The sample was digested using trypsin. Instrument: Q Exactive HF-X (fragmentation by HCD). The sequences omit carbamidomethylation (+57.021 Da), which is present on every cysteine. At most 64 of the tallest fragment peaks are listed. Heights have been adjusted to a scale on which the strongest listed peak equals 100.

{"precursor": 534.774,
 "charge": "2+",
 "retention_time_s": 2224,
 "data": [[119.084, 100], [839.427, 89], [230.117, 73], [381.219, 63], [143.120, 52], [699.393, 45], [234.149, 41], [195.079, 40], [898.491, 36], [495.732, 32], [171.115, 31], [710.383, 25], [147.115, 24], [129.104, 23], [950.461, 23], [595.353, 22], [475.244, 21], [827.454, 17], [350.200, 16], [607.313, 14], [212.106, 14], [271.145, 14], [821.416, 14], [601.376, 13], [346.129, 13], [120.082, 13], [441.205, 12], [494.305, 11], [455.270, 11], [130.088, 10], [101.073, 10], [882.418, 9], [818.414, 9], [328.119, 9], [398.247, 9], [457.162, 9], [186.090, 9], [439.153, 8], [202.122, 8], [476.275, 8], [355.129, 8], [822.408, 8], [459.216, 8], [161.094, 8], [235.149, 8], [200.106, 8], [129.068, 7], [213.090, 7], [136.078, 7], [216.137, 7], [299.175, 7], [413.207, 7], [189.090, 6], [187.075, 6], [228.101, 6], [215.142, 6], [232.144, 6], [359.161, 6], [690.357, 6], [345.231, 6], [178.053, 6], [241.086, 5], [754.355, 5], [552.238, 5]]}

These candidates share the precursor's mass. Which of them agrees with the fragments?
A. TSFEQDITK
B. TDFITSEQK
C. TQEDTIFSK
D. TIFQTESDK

Choice C, TQEDTIFSK. Ion types: b and y; matched: 3 for A, 1 for B, 9 for C and 2 for D.

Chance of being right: 0.99
Peak labels:
m/z 101.073: imm(Q)
m/z 120.082: imm(F)
m/z 129.104: y_1-H2O
m/z 130.088: y_1-NH3
m/z 147.115: y_1
m/z 202.122: a_2
m/z 212.106: b_2-H2O
m/z 213.090: b_2-NH3
m/z 215.142: int TI
m/z 216.137: y_2-H2O
m/z 230.117: b_2
m/z 234.149: y_2
m/z 328.119: int EDT-H2O
m/z 346.129: int EDT
m/z 359.161: b_3
m/z 381.219: y_3
m/z 457.162: b_4-NH3
m/z 459.216: int EDTI
m/z 475.244: y_8-H2O++
m/z 494.305: y_4
m/z 595.353: y_5
m/z 710.383: y_6
m/z 821.416: y_7-H2O
m/z 822.408: y_7-NH3
m/z 839.427: y_7
m/z 950.461: y_8-NH3
Likely also present: AVAGAPFGPGPK (2+, m/z 534.80): b_2 171.115, b_4 299.175, y_4 398.247, y_5 455.270, y_7 699.393, y_9 827.454, y_10 898.491